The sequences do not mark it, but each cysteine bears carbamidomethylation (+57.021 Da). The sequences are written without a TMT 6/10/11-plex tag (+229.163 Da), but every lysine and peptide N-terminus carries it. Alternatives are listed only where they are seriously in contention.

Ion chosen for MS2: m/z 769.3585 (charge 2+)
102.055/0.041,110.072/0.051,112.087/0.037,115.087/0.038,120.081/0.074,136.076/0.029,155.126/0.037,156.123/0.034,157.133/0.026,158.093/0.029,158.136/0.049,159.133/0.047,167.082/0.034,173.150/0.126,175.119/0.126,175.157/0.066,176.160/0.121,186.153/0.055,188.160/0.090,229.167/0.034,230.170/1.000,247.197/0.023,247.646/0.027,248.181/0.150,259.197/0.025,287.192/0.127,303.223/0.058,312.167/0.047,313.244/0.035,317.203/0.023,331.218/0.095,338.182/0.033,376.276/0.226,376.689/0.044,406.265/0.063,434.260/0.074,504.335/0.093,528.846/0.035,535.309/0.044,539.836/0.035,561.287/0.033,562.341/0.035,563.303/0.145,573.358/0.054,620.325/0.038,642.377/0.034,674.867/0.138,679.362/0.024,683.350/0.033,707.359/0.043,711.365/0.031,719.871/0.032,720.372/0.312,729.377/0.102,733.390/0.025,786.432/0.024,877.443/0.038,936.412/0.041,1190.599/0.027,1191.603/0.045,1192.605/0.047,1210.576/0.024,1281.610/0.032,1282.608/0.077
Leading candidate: GFEGSCS[Phospho]QK
How sure: 0.99
Formula: C56[13C]8H103N14[15N]2O23PS
Calculated mass: 1536.7049 Da
Explained intensity: 51%
Backbone bonds with an ion: 7 of 8
Organism: Homo sapiens
Stretches of unproven order: C6-S7
Fragment ions: y1 376.28; y2 504.34; b1 287.19; b2 434.26; b3 563.30; b4 620.33; b5 707.36; y3-H3PO4 573.36; y4-H3PO4 733.39; y6-H3PO4 877.44; b7-H3PO4 936.41; a1 259.20; a2 406.27; a3 535.31; a5 679.36; precursor-H3PO4++ 720.37; E immonium 102.06; F immonium 120.08; whole tag 230.17

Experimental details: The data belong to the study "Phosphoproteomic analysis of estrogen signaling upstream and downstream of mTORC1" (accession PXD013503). The analysed material came from Homo sapiens. Conditions of this sample: strain: MCF-7; material: cells; mixed conditions: estrogen; estrogen plus rapamycin. The instrument in this experiment was Q Exactive.